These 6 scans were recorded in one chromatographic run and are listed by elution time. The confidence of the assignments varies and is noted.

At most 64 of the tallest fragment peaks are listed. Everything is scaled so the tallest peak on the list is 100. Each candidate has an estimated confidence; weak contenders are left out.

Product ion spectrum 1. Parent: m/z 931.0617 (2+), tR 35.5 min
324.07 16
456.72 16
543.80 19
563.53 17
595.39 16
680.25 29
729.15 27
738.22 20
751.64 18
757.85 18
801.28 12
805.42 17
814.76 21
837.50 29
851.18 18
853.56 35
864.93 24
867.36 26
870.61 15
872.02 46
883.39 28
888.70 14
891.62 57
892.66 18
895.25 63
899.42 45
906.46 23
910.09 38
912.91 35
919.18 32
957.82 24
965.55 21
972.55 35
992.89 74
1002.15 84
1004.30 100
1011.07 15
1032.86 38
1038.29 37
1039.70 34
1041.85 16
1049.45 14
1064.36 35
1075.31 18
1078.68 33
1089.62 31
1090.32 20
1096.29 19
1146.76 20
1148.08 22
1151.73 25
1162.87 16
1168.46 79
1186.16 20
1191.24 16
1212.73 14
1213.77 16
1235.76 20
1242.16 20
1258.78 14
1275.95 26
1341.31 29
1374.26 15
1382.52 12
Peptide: unidentified
Precursor neutral mass: 1860.109 Da

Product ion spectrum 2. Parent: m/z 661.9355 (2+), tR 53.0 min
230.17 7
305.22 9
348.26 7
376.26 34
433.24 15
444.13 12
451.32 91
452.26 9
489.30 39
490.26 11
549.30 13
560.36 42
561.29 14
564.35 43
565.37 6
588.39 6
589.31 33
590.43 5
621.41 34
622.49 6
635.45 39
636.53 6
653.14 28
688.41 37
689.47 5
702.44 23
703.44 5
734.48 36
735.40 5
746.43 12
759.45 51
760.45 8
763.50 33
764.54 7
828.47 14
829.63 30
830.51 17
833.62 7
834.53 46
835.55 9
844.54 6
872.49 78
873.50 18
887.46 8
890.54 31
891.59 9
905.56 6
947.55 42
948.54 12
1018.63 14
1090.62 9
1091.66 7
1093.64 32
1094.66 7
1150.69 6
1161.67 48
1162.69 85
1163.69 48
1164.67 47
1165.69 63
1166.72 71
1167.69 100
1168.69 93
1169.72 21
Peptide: (tmtpro)-ALAQALK(tmtpro)
Probability: 85%
Alternative assignments: (tmtpro)-ALAQAIK(tmtpro), probability 10%
Mass alone cannot separate the I and L versions.
Modified residues: a TMTpro tag on the N-terminus and a TMTpro tag on K7 | Precursor neutral mass: 1321.856 Da
Peak assignments for the first candidate: a1 = 348.26 | b1 = 376.26 | y1-18 = 433.24 | y1 = 451.32 | y1 M+1 = 452.26 | b2 = 489.30 | b2 M+1 = 490.26 | b3 = 560.36 | b3 M+1 = 561.29 | y2 = 564.35 | y2 M+1 = 565.37 | y3 = 635.45 | y3 M+1 = 636.53 | p-18(2+) = 653.14 | b4 = 688.41 | b4 M+1 = 689.47 | y4-17 = 746.43 | b5 = 759.45 | b5 M+1 = 760.45 | y4 = 763.50 | y4 M+1 = 764.54 | y5 = 834.53 | y5 M+1 = 835.55 | a6 = 844.54 | b6 = 872.49 | b6 M+1 = 873.50 | y6 = 947.55 | y6 M+1 = 948.54

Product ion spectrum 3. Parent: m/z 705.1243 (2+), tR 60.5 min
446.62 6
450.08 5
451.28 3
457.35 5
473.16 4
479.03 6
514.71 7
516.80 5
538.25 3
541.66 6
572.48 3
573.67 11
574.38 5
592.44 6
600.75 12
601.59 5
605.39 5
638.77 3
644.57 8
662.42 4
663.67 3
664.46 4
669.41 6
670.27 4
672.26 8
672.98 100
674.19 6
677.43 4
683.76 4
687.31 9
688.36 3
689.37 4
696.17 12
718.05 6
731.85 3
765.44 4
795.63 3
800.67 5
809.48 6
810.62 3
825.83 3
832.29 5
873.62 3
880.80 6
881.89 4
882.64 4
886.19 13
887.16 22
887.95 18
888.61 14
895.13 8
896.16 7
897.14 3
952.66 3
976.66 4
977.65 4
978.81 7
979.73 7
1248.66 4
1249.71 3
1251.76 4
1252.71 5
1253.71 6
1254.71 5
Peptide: unknown
Precursor neutral mass: 1408.234 Da

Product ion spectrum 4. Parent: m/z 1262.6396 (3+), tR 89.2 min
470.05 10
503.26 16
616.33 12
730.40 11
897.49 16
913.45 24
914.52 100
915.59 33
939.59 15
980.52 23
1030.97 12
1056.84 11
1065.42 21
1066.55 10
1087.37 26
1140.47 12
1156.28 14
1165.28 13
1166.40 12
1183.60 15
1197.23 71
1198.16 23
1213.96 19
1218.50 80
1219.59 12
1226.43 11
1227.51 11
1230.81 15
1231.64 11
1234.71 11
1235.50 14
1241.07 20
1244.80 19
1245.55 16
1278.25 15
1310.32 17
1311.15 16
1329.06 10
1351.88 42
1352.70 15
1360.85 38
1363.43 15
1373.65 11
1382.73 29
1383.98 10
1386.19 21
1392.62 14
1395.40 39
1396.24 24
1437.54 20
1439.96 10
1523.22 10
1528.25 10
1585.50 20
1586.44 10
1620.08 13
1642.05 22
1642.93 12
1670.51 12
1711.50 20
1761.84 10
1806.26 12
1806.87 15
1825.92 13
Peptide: no confident match
Precursor neutral mass: 3784.897 Da

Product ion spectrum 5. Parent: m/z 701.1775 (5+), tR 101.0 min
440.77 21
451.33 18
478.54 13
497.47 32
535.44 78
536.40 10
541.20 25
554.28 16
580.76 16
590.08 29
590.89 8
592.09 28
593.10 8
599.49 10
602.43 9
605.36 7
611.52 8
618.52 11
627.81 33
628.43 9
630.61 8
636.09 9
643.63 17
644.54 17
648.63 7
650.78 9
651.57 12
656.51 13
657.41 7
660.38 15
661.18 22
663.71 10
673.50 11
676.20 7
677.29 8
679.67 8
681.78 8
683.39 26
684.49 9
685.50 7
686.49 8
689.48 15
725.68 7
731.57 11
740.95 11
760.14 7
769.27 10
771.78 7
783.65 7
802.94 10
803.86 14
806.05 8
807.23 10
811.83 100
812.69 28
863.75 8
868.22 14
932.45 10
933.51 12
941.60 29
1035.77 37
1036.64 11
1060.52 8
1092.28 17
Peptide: (tmtpro)-GRPEPLDLHLGMFLPTLLHQATAEQQER
Probability: 80%
Alternative assignments: none close
Precursor neutral mass: 3500.851 Da
Peak assignments: b7(2+) = 535.44 | b8(2+) = 592.09 | y10(2+) = 599.49 | b14(3+) = 627.81 | b9(2+) or b15(3+) = 660.38 | y5 = 689.48 | y14(2+) or y21(3+) = 811.83 | y15(2+) = 868.22 | y8 = 932.45 | y18(2+) = 1035.77 | y9 = 1060.52 | y19(2+) = 1092.28

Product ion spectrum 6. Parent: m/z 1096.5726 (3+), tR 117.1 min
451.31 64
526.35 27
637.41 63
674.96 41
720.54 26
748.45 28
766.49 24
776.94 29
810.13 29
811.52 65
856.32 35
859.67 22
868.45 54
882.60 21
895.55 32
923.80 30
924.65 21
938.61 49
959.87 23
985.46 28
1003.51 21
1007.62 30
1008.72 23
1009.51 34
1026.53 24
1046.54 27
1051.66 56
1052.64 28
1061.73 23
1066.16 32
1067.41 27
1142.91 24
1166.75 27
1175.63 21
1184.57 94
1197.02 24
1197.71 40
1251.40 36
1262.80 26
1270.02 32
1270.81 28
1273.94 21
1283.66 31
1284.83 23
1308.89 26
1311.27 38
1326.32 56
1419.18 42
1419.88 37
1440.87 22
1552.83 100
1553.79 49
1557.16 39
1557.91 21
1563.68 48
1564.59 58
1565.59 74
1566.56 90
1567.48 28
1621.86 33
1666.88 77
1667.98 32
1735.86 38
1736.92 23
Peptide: (tmtpro)-QFSSALIDC(cam)LINPLQEQMEEWK(tmtpro)
Probability: 99%
Alternative assignments: none close
Modified residues: a TMTpro tag on the N-terminus, carbamidomethylation on C9 and a TMTpro tag on K22 | From protein: Protein MTSS 1 (MTSS1, O43312) | Precursor neutral mass: 3286.696 Da
Peak assignments: y1 = 451.31 | b7(2+) = 526.35 | y2 = 637.41 | b10(2+) = 720.54 | y3-18 = 748.45 | y3 = 766.49 | b11(2+) = 776.94 | y10(2+) = 811.52 | y11-18(2+) = 859.67 | y11(2+) = 868.45 | b13(2+) = 882.60 | y4 = 895.55 | b6 = 938.61 | b15(2+) = 1003.51 | y5-17 = 1009.51 | y5 = 1026.53 | b7 = 1051.66 | b7 M+1 = 1052.64 | y14(2+) = 1061.73 | b8 or y16-18(2+) = 1166.75 | y16(2+) = 1175.63 | b18(2+) = 1197.02 | y7 = 1283.66 | y7 M+1 = 1284.83 | y19(2+) = 1311.27 | b20(2+) = 1326.32 | b21(2+) = 1419.18 | b11 = 1552.83 | b11 M+1 = 1553.79 | y10 = 1621.86 | b12 = 1666.88 | b12 M+1 = 1667.98 | y11 = 1735.86 | y11 M+1 = 1736.92

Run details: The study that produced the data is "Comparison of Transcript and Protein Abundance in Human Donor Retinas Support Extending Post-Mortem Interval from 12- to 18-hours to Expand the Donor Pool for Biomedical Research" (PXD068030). The sample was sourced from Homo sapiens. Conditions of this sample: material: retina (macular punch inferior to fovea); mixed in multiplex: post-mortem interval 12 h and 18 h, 7 donors; fraction: high pH fraction 33% acetonitrile. Proteins were cut into peptides with trypsin. Instrument: Orbitrap Eclipse; fragmentation: CID. Fragment m/z values are accurate only to about 0.5.